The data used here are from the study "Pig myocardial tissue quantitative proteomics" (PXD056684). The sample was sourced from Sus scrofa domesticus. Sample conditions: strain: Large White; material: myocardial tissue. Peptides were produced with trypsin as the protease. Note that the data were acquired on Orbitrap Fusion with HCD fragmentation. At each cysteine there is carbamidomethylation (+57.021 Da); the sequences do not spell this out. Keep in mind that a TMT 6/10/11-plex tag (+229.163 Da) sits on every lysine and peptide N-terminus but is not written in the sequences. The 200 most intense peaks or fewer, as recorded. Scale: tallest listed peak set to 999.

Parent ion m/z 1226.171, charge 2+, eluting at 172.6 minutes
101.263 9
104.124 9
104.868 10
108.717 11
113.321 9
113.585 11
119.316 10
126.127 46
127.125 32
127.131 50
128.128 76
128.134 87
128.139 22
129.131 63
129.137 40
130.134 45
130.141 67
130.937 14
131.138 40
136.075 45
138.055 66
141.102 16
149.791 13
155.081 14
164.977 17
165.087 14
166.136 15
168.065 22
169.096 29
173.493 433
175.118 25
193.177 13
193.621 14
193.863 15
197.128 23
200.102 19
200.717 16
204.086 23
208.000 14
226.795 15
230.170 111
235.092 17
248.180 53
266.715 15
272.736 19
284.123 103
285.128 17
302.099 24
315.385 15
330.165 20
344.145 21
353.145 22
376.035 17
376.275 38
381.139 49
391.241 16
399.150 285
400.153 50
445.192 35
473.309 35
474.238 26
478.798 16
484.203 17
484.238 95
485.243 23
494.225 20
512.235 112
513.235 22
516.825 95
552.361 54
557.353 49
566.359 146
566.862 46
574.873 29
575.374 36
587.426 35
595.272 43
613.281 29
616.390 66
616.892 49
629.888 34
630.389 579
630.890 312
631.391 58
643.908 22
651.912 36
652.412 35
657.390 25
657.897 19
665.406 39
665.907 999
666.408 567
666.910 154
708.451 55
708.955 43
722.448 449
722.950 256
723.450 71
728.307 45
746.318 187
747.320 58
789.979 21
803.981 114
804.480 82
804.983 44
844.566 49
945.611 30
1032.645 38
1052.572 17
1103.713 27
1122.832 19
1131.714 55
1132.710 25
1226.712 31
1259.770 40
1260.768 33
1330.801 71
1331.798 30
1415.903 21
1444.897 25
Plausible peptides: {"KGSITSVQAIYVPADDLTD": "99%"}
Modified residues: only the fixed ones | Formula: C103[13C]8H181N23[15N]2O36 | Calculated mass: 2450.3310 Da | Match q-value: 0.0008 | Specificity: one end was not made by the enzyme
Explained peaks: reporter ion = 126.127; reporter ion = 127.125; reporter ion = 127.131; reporter ion = 128.128; reporter ion = 128.134; reporter ion = 128.139; reporter ion = 129.131; reporter ion = 129.137; reporter ion = 130.134; reporter ion = 130.141; reporter ion = 131.138; imm(Y) = 136.075; internal PA-CO = 141.102; internal PA = 169.096; internal VP = 197.128; internal QA = 200.102; cleaved tag = 230.170; y2 = 235.092; internal PAD = 284.123; internal PAD 13C = 285.128; internal ADD = 302.099; y3-H2O = 330.165; internal DDL = 344.145; internal PADD = 399.150; internal PADD 13C = 400.153; y4-H2O = 445.192; internal PADDL = 512.235; internal PADDL 13C = 513.235; b1 = 587.426; internal PADDLT = 613.281; b9-NH3++ = 657.390; b9-NH3++ 13C = 657.897; b9++ = 665.907; b9++ 13C = 666.408; b9++ 13C2 = 666.910; b10++ = 722.448; b10++ 13C = 722.950; b10++ 13C2 = 723.450; y7-H2O = 728.307; y7 = 746.318; y7 13C = 747.320; b11++ = 803.981; b11++ 13C = 804.480; b11++ 13C2 = 804.983; b4 = 844.566; b5 = 945.611; b6 = 1032.645; a7 = 1103.713; b7 = 1131.714; b7 13C = 1132.710; b8 = 1259.770; b8 13C = 1260.768; b9 = 1330.801; b9 13C = 1331.798